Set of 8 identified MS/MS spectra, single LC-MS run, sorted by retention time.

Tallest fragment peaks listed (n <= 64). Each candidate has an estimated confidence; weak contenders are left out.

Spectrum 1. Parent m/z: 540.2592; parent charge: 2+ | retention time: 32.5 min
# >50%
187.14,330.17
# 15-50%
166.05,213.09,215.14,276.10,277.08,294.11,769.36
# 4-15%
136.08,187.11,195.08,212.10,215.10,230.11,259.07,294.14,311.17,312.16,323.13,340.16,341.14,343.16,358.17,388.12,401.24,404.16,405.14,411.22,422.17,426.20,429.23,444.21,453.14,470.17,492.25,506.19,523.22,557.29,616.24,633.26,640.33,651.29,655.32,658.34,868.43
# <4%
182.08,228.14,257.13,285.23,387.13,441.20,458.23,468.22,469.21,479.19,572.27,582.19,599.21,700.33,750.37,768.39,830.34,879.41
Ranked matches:
1. TLDVQTQQM[+15.9949] (prob. 99%)
Peak labels: 166.05 = y1, 294.11 = y2, 422.17 = y3, 523.22 = y4, 215.14 = b2, 330.17 = b3, 429.23 = b4, 557.29 = b5, 658.34 = b6, 230.11 = y2-CH4SO, 276.10 = y2-H2O, 277.08 = y2-NH3, 358.17 = y3-CH4SO, 404.16 = y3-H2O, 405.14 = y3-NH3, 506.19 = y4-NH3, 633.26 = y5-H2O, 312.16 = b3-H2O, 411.22 = b4-H2O, 640.33 = b6-H2O, 768.39 = b7-H2O, 187.14 = a2, 401.24 = a4, 187.11 = int(DV-CO), 215.10 = int(DV), 228.14 = int(VQ), 257.13 = int(QQ), 343.16 = int(DVQ), 444.21 = int(DVQT)
Likely co-fragmented peptide: NPVNYGRPY/2 at m/z 540.27, with 182.08 = y1, 212.10 = b2, 311.17 = b3, 492.25 = y4, 655.32 = y5, 769.36 = y6, 868.43 = y7

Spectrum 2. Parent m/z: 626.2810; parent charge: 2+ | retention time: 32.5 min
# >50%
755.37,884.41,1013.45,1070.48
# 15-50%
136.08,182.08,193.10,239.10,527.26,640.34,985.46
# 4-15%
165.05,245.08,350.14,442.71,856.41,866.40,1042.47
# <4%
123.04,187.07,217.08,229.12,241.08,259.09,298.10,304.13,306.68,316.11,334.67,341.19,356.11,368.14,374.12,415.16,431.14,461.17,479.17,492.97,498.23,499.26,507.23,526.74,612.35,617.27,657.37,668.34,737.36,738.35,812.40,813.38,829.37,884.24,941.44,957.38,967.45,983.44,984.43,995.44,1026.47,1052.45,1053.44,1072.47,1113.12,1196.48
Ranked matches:
1. SPRGELDEEGY (prob. 99%)
Peak labels: 182.08 = y1, 239.10 = y2, 368.14 = y3, 341.19 = b3, 527.26 = b5, 640.34 = b6, 755.37 = b7, 884.41 = b8, 442.71 = b8++, 1013.45 = b9, 507.23 = b9++, 1070.48 = b10, 350.14 = y3-H2O, 479.17 = y4-H2O, 737.36 = b7-H2O, 866.40 = b8-H2O, 995.44 = b9-H2O, 498.23 = b9-H2O++, 1053.44 = b10-NH3, 526.74 = b10-H2O++, 499.26 = a5, 612.35 = a6, 856.41 = a8, 985.46 = a9, 1042.47 = a10, 617.27 = precursor-H2O++, 187.07 = int(GE), 217.08 = int(DE-CO), 229.12 = int(LD), 241.08 = int(EE-H2O), 245.08 = int(DE), 259.09 = int(EE), 298.10 = int(EEG-H2O), 316.11 = int(EEG), 356.11 = int(DEE-H2O), 374.12 = int(DEE), 431.14 = int(DEEG), 668.34 = int(PRGELD), 136.08 = imm(Y)

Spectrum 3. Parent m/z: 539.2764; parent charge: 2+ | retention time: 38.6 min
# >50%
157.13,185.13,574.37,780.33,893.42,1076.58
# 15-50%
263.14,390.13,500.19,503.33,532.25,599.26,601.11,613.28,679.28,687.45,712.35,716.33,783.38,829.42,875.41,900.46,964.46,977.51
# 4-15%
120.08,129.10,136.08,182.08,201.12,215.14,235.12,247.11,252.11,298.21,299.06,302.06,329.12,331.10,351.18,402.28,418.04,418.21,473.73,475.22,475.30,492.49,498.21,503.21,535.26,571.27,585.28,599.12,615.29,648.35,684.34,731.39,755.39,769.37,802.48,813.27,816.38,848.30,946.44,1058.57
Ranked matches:
1. LALTM[+15.9949]NHVY (prob. 99%)
Peak labels: 182.08 = y1, 418.21 = y3, 532.25 = y4, 679.28 = y5, 780.33 = y6, 893.42 = y7, 964.46 = y8, 185.13 = b2, 298.21 = b3, 263.14 = y2-H2O, 615.29 = y5-CH4SO, 716.33 = y6-CH4SO, 829.42 = y7-CH4SO, 875.41 = y7-H2O, 900.46 = y8-CH4SO, 946.44 = y8-H2O, 473.73 = y8-H2O++, 157.13 = a2, 351.18 = int(NHV), 498.21 = int(M[+15.9949]NHV), 500.19 = int(TM[+15.9949]NH), 136.08 = imm(Y)

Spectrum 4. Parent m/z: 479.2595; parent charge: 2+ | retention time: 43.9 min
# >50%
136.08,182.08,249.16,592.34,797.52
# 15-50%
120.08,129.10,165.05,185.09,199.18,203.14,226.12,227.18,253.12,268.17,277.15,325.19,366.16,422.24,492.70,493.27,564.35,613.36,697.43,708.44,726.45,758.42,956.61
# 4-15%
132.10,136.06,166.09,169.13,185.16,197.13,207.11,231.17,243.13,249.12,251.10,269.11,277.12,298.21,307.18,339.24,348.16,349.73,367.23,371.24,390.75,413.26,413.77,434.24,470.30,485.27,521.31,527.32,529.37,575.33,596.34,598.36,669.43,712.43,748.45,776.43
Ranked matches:
1. VPQPVAPSY (prob. 99%)
Peak labels: 182.08 = y1, 269.11 = y2, 366.16 = y3, 197.13 = b2, 325.19 = b3, 422.24 = b4, 521.31 = b5, 592.34 = b6, 776.43 = b8, 251.10 = y2-H2O, 348.16 = y3-H2O, 307.18 = b3-H2O, 575.33 = b6-NH3, 758.42 = b8-H2O, 169.13 = a2, 564.35 = a6, 268.17 = int(PVA), 136.08 = imm(Y)

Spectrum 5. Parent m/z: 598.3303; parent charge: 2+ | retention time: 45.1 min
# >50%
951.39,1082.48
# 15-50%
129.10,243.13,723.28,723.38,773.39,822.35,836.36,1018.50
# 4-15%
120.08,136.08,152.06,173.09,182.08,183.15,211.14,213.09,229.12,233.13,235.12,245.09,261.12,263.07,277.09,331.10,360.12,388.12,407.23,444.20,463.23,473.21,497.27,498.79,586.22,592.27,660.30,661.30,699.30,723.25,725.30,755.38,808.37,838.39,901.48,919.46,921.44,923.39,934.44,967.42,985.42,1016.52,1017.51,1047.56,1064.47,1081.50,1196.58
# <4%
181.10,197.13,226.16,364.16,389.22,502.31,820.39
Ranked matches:
1. HPNPDVLKIY (prob. 90%)
Peak labels: 182.08 = y1, 235.12 = b2, 660.30 = b6, 773.39 = b7, 901.48 = b8, 755.38 = b7-H2O, 498.79 = b9-H2O++, 136.08 = imm(Y)
Likely co-fragmented peptide: IPM[+15.9949]DPEHVEL/2 at m/z 598.29, with 211.14 = b2, 473.21 = b4, 497.27 = y4, 699.30 = b6, 836.36 = b7, 838.39 = y7, 985.42 = y8, 1064.47 = b9, 1082.48 = y9

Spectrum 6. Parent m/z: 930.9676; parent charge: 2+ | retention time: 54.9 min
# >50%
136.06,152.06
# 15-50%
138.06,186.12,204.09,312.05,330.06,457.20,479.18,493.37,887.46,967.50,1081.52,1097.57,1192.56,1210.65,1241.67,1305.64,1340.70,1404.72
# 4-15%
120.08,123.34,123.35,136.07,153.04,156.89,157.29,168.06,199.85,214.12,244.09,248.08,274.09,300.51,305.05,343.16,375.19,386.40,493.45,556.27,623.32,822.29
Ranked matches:
1. NVNEVISNRAIEM[+15.9949]LGGE (prob. 90%)
Peak labels: 375.19 = y4, 1192.56 = y11, 1305.64 = y12, 1404.72 = y13, 214.12 = b2, 457.20 = b4, 556.27 = b5, 1097.57 = b10, 1210.65 = b11, 244.09 = y3-H2O, 186.12 = a2, 343.16 = int(VNE)

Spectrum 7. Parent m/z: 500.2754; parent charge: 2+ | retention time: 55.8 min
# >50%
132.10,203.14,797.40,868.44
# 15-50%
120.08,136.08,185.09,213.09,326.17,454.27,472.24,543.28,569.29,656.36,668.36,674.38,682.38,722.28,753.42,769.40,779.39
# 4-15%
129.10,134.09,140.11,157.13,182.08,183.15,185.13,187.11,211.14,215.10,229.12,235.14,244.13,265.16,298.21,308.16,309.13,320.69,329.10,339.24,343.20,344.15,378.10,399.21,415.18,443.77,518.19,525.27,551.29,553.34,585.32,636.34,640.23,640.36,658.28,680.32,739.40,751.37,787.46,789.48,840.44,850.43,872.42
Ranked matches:
1. DPLKDVEAL (prob. 99%)
Peak labels: 132.10 = y1, 203.14 = y2, 674.38 = y6, 787.46 = y7, 213.09 = b2, 326.17 = b3, 454.27 = b4, 569.29 = b5, 668.36 = b6, 797.40 = b7, 399.21 = b7++, 868.44 = b8, 185.13 = y2-H2O, 656.36 = y6-H2O, 308.16 = b3-H2O, 551.29 = b5-H2O, 779.39 = b7-H2O, 850.43 = b8-H2O, 185.09 = a2, 640.36 = a6, 840.44 = a8, 183.15 = int(PL-CO), 187.11 = int(DV-CO), 211.14 = int(PL), 215.10 = int(DV), 229.12 = int(VE), 244.13 = int(KD), 339.24 = int(PLK), 343.20 = int(KDV), 344.15 = int(DVE), 415.18 = int(DVEA), 472.24 = int(KDVE), 553.34 = int(PLKDV), 682.38 = int(PLKDVE)

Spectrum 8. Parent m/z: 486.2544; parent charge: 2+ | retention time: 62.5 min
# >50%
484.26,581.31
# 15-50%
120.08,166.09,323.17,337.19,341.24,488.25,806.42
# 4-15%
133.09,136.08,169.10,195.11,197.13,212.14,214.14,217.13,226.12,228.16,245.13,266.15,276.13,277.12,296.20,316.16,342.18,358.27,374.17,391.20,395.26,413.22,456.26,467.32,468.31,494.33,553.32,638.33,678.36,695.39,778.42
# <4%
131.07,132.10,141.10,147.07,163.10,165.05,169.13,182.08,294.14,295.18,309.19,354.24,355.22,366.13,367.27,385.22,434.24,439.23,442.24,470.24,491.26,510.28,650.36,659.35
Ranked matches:
1. FPAPAPPQF (prob. 95%)
Peak labels: 166.09 = y1, 294.14 = y2, 391.20 = y3, 488.25 = y4, 245.13 = b2, 316.16 = b3, 413.22 = b4, 484.26 = b5, 581.31 = b6, 678.36 = b7, 806.42 = b8, 276.13 = y2-H2O, 277.12 = y2-NH3, 374.17 = y3-NH3, 470.24 = y4-H2O, 217.13 = a2, 385.22 = a4, 456.26 = a5, 553.32 = a6, 650.36 = a7, 778.42 = a8, 141.10 = int(PA-CO), 169.10 = int(PA), 195.11 = int(PP), 226.12 = int(PQ), 266.15 = int(PAP), 323.17 = int(PPQ), 337.19 = int(PAPA), 434.24 = int(PAPAP), 491.26 = int(PAPPQ)

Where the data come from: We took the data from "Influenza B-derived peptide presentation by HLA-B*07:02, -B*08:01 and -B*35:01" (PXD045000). Species sampled: Homo sapiens. Experimental condition: strain: C1R.B*35:01; material: B-lymphoblastoid cells; genotype: transfected with HLA-B*35:01; treatment: uninfected; extract: HLA class I peptides immunopurified with W6/32 antibody; fraction: pool 1. Prep note: protease digestion skipped. Note that the instrument was Q Exactive.